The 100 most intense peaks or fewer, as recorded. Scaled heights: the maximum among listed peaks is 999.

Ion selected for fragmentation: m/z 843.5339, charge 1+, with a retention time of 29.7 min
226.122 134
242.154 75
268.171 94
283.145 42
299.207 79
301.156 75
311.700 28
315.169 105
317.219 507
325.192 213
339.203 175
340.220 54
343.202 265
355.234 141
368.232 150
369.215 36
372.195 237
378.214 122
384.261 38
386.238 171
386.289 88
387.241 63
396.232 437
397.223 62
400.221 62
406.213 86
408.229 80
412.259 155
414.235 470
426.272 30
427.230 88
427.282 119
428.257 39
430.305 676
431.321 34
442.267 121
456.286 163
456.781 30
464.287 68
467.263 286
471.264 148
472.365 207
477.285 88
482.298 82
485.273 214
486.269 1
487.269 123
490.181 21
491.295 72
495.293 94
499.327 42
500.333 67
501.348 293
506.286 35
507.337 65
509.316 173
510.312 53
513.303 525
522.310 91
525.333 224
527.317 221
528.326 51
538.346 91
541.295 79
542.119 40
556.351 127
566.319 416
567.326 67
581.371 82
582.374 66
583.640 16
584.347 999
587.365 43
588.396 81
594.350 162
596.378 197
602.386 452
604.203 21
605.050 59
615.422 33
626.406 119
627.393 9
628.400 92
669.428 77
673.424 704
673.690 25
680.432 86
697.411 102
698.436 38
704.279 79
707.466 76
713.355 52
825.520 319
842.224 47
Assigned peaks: y3 317.219; y4 430.305; y5 501.348; y6 602.386; y7 673.424; b3 242.154; b4 343.202; b5 414.235; b6 527.317; b7 584.347; b8 697.411; y3-18 299.207; b4-18 325.192; b5-18 396.232; b6-18 509.316; b7-18 566.319; a5 386.238; a6 499.327; a7 556.351; a8 669.428; prec-18 825.520; int(ALGL) 355.234; a5 iso1 387.241; b6-18 iso1 510.312; b6 iso1 528.326; b7-18 iso1 567.326
Assignment: AVATALGLK
Estimated confidence: 0.99
Mods: none | Intensity explained: 53% | Cleavages seen: 7 of 8 | Protein: Sideroflexin-3 (SFXN3, Q9BWM7) | Protein positions: 157-165 | Order taken from the database: A1-V2

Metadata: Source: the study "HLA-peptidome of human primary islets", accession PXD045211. The sample analysed here came from Homo sapiens. Conditions of this sample: material: pancreatic islets; clinical group: non-diabetic donor; treatment: none (untreated); extract: HLA class I-bound peptides (W6/32 immunoprecipitation). Peptides analyzed as is, no protease digest. Instrument = timsTOF SCP.